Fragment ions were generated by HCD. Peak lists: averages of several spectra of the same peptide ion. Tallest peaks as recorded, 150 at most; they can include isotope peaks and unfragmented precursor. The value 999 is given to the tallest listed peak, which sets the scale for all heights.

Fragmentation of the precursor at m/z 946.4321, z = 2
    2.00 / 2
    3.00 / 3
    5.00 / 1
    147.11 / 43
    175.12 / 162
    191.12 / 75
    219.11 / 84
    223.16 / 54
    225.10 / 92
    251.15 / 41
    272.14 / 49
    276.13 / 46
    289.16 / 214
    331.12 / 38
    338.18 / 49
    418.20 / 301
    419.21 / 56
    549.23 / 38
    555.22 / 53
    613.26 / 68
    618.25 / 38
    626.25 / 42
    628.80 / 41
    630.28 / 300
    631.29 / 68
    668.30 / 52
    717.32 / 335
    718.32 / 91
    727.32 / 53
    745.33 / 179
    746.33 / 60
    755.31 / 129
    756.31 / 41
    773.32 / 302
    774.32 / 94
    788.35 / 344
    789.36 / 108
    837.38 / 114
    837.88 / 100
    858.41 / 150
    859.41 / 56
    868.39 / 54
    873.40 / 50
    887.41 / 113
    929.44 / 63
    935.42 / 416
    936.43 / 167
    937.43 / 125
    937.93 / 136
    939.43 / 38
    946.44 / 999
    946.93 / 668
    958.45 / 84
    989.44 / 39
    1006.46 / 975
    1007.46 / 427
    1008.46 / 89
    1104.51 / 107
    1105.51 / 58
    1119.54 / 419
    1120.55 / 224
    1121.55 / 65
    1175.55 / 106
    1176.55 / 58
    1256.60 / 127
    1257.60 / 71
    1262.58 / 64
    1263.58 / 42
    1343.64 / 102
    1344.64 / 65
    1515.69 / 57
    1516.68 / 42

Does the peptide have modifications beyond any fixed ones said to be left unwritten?
Nope.

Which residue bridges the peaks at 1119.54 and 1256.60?
Gap: 137.06 | Match: histidine (H) | Residue mass: 137.06

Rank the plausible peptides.
FAGTGDSHIAFASPDENR, confident, 99%

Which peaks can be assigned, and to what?
946.44: precursor 2+
1006.46: y9
946.93: precursor 2+ isotope
1007.46: y9 isotope
1119.54: y10
935.42: y8
788.35: y7
717.32: y6
773.32: b8
418.20: y3
630.28: y5
1120.55: y10 isotope
289.16: y2
745.33: a8
936.43: y8 isotope
175.12: y1
755.31: b8-H2O
1256.60: y11
937.43: y8 2nd isotope
837.38: y16 2+
789.36: y7 isotope
1104.51: b11
1175.55: b12
1343.64: y12
837.88: y16 2+ isotope
774.32: b8 isotope
225.10: internal-SH
718.32: y6 isotope
1008.46: y9 2nd isotope
219.11: b2
191.12: a2
1257.60: y11 isotope
631.29: y5 isotope
613.26: y5-NH3
1121.55: y10 2nd isotope
1344.64: y12 isotope
1262.58: b13
746.33: a8 isotope
1176.55: b12 isotope
1105.51: b11 isotope
1515.69: y14
419.21: y3 isotope
223.16: internal-HI-CO
868.39: b9-H2O
272.14: y2-NH3
338.18: internal-SHI
276.13: b3
1516.68: y14 isotope
1263.58: b13 isotope
251.15: internal-HI
756.31: b8-H2O isotope
628.80: y11 2+
989.44: y9-NH3
618.25: b7-H2O
939.43: b10-H2O
549.23: b6
331.12: internal-GTGD

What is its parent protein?
2',3'-cyclic-nucleotide 2'-phosphodiesterase/3'-nucleotidase (cpdB, P08331), residues 551 to 568.